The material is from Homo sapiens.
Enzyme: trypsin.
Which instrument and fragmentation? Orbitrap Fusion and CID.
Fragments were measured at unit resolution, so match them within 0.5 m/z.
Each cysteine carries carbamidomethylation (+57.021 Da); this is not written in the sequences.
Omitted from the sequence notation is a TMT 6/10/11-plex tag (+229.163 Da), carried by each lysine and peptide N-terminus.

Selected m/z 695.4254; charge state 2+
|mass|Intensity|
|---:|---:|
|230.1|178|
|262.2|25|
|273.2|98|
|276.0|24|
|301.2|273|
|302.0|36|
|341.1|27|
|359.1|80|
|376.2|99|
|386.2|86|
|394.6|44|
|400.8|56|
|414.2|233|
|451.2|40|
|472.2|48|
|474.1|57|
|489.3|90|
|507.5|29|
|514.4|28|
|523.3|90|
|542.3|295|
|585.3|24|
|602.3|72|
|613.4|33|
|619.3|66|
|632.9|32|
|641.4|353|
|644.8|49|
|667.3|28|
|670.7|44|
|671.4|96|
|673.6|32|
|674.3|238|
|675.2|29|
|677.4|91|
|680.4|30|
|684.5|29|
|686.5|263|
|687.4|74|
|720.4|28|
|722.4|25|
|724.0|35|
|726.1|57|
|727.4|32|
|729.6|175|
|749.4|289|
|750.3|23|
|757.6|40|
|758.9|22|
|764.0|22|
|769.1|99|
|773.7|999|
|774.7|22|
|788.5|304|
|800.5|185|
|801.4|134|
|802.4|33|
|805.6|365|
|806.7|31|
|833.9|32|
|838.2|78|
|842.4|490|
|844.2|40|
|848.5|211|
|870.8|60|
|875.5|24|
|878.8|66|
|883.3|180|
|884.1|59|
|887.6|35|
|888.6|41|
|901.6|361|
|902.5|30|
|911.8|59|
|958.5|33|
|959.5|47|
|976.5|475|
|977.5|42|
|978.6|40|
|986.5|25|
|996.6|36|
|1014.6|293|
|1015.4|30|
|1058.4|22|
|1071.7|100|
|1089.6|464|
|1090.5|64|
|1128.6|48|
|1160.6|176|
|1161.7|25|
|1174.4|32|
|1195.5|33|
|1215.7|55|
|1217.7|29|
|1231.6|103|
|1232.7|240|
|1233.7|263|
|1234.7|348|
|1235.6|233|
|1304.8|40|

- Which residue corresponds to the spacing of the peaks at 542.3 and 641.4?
  The residue matching the gap of 99.1 is valine (V), residue mass 99.1.

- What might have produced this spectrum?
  {"AIQVFLLGGSR": "99%"}

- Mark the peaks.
  262.2 -> y2, 273.2 -> a1, 301.2 -> b1, 359.1 -> y4-NH3, 376.2 -> y4, 386.2 -> a2, 414.2 -> b2, 472.2 -> y5-NH3, 489.3 -> y5, 514.4 -> a3, 542.3 -> b3, 585.3 -> y6-NH3, 602.3 -> y6, 613.4 -> a4, 641.4 -> b4, 686.5 -> prec-H2O^2+, 749.4 -> y7, 750.3 -> y7 isotope, 788.5 -> b5, 848.5 -> y8, 901.6 -> b6, 902.5 -> b6 isotope, 958.5 -> y9-H2O, 959.5 -> y9-NH3, 976.5 -> y9, 977.5 -> y9 isotope, 996.6 -> b7-H2O, 1014.6 -> b7, 1071.7 -> b8, 1089.6 -> y10, 1090.5 -> y10 isotope, 1215.7 -> b10

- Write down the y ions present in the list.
  y2, y4, y5, y6, y7, y8, y9 and y10.

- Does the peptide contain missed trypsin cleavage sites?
  Zero missed sites.

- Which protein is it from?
  Laminin subunit alpha-5 (LAMA5, O15230), residues 3026 to 3036.

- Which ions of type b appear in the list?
  b1, b2, b3, b4, b5, b6, b7, b8 and b10.